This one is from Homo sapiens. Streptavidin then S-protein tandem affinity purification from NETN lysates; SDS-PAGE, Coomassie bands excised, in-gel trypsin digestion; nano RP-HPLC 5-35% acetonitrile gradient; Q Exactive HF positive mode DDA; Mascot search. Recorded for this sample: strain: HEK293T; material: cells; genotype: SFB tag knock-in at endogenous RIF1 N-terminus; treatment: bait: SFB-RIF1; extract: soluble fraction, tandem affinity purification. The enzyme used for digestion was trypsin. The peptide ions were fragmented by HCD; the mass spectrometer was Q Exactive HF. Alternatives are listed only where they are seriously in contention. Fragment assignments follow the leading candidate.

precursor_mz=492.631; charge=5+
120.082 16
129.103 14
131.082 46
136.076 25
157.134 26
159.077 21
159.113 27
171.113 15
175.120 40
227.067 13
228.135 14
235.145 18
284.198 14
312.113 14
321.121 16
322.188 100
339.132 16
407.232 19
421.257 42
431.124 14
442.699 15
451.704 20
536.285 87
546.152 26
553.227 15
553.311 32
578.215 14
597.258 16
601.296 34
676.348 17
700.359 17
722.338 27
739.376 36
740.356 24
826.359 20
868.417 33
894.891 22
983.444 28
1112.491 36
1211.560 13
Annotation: 536.285 y4-NH3, 1112.491 y9, 739.376 y6, 868.417 y7, 553.311 y4, 983.444 y8, 159.113 a2, 136.076 Y immonium, 894.891 y14^2, 826.359 y13^2, 129.103 y1-H2O, 578.215 internal HC[+71.0371]EH, 1211.560 y10
Proposed peptide: VSALNSVHC[+71.0371]EHVEDEGESRYK - 90%